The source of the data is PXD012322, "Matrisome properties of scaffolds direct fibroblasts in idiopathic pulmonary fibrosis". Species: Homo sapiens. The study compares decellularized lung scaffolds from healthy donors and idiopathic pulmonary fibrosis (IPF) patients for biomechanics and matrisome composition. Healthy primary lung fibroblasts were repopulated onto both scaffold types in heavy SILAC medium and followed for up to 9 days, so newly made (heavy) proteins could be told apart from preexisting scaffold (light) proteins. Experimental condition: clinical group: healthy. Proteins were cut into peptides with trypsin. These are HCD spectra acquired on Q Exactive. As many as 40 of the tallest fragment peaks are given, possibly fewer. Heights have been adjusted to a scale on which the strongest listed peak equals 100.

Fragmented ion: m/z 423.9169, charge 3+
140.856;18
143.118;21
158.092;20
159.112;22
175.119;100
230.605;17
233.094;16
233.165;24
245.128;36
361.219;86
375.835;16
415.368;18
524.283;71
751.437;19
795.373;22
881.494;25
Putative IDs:
1. FLKPFLYSVR - good, 90%
Elemental formula: C64H96N14O13 | Mass error: +0.6 ppm | Intensity explained: 68% | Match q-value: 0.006 | Source protein: Collagen alpha-5(VI) chain (COL6A5, A8TX70) | Protein positions: 2153-2162 | Taxon: Homo sapiens | Neutral mass: 1268.729 Da
Ion assignments:
158.092 y1-NH3
175.119 y1
233.165 a2
245.128 internal PF
361.219 y3
524.283 y4
881.494 y7